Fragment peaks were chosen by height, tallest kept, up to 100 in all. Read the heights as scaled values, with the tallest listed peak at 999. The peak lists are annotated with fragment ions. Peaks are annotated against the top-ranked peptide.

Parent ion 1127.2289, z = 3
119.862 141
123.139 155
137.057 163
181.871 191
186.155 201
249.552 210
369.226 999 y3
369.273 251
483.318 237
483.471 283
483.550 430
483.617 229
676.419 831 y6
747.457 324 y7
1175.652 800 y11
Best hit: LSYGAFTNQIFVSTSTDSPTSPTTEAPPLPPR
Reliability: 60%
Precursor neutral mass: 3378.665 Da

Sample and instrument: The biological material was derived from Homo sapiens. BioID proximity labelling in immortalized human podocytes with BirA-tagged RhoA, Rac1 and Cdc42 baits. Baits cover wild-type, nucleotide-free and constitutively active forms to map interactors of each nucleotide state. Conditions of this sample: material: immortalized podocytes, streptavidin pulldown; treatment: BioID bait Rac1; genotype: wild type. Digestion protease: trypsin. The mass spectrometer was Orbitrap Fusion.